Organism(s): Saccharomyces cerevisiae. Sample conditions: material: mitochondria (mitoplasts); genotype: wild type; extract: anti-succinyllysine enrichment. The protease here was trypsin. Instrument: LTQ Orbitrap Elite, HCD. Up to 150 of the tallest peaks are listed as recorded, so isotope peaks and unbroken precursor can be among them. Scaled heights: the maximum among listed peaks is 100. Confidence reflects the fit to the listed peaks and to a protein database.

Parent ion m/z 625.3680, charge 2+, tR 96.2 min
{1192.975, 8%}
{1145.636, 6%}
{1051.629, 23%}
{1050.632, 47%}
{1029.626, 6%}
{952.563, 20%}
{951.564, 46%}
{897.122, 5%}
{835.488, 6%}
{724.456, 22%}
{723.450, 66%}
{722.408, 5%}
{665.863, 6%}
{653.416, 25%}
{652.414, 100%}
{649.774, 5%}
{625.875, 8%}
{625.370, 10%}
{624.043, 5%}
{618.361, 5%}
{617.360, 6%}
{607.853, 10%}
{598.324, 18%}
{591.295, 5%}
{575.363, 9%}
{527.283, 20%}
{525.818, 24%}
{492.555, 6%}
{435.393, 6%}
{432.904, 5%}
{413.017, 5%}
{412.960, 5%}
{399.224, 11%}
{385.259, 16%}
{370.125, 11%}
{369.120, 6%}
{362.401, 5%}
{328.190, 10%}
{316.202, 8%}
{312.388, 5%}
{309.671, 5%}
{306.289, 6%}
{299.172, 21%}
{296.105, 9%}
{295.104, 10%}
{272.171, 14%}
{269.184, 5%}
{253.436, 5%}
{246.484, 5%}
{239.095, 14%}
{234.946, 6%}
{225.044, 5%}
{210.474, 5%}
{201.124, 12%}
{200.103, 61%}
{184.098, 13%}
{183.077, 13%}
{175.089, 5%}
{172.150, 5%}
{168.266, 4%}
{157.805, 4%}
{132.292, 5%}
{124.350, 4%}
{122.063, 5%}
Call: AQVK[Succinyl]APGILPR
Match probability: 99%
Next best: none in contention
Molecular formula: C56H96N16O16
Calculated mass: 1248.7190 Da
Intensity explained: 67%
Protein's organism: Saccharomyces cerevisiae
Neutral mass: 1248.721 Da
Fragment ions: 272.171: y2, 385.259: y3, 652.414: y6, 723.450: y7, 951.564: y8, 1050.632: y9, 525.818: y9++, 200.103: b2, 299.172: b3, 527.283: b4, 598.324: b5, 183.077: b2-NH3, 625.370: precursor++, 328.190: int VK[Succinyl], 399.224: int VK[Succinyl]A, 625.875: precursor++ iso1, 653.416: y6 iso1, 724.456: y7 iso1, 952.563: y8 iso1, 1051.629: y9 iso1